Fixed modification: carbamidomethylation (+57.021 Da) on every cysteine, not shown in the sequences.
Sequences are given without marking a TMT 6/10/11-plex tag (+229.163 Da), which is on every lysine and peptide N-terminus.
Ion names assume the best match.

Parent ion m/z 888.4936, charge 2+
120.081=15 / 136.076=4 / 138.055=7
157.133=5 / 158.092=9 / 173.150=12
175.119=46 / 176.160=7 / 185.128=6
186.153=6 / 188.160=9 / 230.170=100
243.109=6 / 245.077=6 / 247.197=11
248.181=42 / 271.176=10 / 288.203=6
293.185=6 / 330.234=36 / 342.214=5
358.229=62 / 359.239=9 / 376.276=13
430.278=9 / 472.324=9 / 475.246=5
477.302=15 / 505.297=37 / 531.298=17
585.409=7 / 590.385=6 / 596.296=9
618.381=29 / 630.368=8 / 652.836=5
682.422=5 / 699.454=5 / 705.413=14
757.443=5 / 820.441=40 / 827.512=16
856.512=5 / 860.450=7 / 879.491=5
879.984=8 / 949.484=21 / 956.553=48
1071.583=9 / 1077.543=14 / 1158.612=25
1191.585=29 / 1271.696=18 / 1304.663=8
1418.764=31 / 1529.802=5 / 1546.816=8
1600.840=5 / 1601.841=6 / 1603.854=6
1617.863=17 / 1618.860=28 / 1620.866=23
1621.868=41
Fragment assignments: 120.08 F immonium, 157.13 LA-28 internal, 158.09 y1-17, 175.12 y1, 185.13 LA internal, 230.17 cleaved tag, 243.11 QN internal, 245.08 DE internal, 271.18 y2-17, 288.20 y2, 330.23 a1, 342.21 y3-17, 358.23 b1, 359.24 y3, 472.32 y4, 477.30 a2, 505.30 b2, 585.41 y5, 590.39 a3, 618.38 b3, 682.42 y6-17, 699.45 y6, 705.41 b4, 820.44 b5, 827.51 y7, 879.49 parent-18(2+), 879.98 parent-17(2+), 949.48 b6, 956.55 y8, 1071.58 y9, 1077.54 b7, 1158.61 y10, 1191.59 b8, 1271.70 y11, 1304.66 b9, 1418.76 y12
First choice: QFLSDEQNILALR (0.99)
Modified residues: only the fixed ones | Chemical formula: C76[13C]4H131N20[15N]O24 | Theoretical neutral mass: 1774.9780 Da | Error: -3.0 ppm | Explained intensity: 69% | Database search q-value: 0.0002 | Source protein: Homeobox protein cut-like 1 (CUX1, P39880) | Position in protein: 612-624 | Observed mass: 1774.973 Da | Order not fixed by the main ion series: none

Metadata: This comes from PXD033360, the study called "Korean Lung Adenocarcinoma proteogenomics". The sample under study is from Homo sapiens. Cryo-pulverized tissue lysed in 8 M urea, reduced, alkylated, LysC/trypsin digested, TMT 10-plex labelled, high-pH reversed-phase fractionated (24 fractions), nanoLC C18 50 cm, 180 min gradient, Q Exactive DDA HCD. Recorded for this sample: material: lung tissue; clinical group: never-smoker lung adenocarcinoma without EGFR or ALK alteration; extract: tryptic peptides, high-pH reversed-phase fraction, global proteome; fraction: 1. Proteolytic enzyme: trypsin. Note that the data were acquired on Q Exactive with HCD fragmentation.